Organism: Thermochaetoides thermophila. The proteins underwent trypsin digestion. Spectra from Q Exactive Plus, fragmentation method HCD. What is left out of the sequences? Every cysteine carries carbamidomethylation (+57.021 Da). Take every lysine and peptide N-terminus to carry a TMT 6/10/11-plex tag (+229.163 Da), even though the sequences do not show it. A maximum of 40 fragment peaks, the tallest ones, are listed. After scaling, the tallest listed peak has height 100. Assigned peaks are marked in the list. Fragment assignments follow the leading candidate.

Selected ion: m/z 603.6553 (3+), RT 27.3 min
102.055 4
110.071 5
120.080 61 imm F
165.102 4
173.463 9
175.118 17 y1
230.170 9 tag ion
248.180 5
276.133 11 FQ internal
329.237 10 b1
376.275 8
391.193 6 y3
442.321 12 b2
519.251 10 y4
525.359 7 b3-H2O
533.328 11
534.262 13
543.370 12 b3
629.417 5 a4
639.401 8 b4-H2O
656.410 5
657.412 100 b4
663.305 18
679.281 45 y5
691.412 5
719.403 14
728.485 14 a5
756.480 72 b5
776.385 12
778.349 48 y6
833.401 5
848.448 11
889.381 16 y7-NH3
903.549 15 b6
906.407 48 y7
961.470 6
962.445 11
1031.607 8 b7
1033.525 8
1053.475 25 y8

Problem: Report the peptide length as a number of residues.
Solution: Residues: 13.

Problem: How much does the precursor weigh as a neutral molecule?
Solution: Result 1807.944 Da; calc: (m/z − 1.00728) × 3.

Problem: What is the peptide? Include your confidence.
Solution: VLTNVFQVCQTDR (0.99)

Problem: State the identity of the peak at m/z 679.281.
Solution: m/z: 679.281 | Ion: y5 | Description: the last 5 residues (CQTDR), charge 1+

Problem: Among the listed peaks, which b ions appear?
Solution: b1, b2, b3, b4, b5, b6 and b7.

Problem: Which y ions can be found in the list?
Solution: y1, y3, y4, y5, y6, y7 and y8.